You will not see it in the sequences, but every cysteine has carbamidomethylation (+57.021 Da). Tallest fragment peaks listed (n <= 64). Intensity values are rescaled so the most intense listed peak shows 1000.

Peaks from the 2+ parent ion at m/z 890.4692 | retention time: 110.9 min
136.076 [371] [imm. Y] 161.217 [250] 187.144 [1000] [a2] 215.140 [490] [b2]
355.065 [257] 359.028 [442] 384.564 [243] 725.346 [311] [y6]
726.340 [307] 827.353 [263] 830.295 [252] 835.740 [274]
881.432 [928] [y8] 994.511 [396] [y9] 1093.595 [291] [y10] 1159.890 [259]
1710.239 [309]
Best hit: TLINNMVIGVTQGYEK
Confidence in the match: fairly high, 90%
Modifications: none | Monoisotopic mass: 1778.9237 Da | Precursor mass error: +0.1 ppm | Matched intensity: 57% | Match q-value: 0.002

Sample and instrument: Sample details: organism: human gut metagenome; material: feces. The digesting enzyme was trypsin. The instrument in this experiment was Q Exactive HF.